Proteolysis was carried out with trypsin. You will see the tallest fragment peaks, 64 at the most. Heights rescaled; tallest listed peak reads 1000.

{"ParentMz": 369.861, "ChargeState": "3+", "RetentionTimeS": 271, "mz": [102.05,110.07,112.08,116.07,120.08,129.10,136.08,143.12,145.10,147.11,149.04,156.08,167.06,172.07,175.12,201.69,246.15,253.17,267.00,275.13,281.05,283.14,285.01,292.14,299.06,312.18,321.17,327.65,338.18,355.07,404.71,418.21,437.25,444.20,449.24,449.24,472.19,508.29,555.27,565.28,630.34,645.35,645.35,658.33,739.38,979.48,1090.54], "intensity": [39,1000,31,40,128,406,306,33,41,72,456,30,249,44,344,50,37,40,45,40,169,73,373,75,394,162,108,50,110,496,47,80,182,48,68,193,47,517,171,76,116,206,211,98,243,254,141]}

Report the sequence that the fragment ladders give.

The precursor at m/z 369.861 with charge 3+ has a neutral mass of 1106.561 Da.

y series, reading in from the C-terminus, initial value water plus a proton (19.018):
y1 175.12: +156.10 = R
y2 338.18: +163.06 = Y
y3 437.25: +99.07 = V
y4 508.29: +71.04 = A
y5 645.35: +137.06 = H
y(n) 979.48: +334.13 = a stretch of undetermined residues
The last y ion falls 128.09 short of MH+, which corresponds to K

These steps get as far as K(334.13 Da)HAVYR, leaving the gaps open.

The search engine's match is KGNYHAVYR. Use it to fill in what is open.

GNY weighs 334.128, for the gap of 334.13.
Peptide mass: 1106.562 Da (calculated).

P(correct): 99%
Peak identities:
- immonium H, 110.07
- immonium Y, 136.08
- y1, 175.12
- b3-NH3, 283.14
- b5-NH3(2+), 292.14
- b6-NH3(2+), 327.65
- y2, 338.18
- y6(2+), 404.71
- y3, 437.25
- y4, 508.29
- y5, 645.35
- y8, 979.48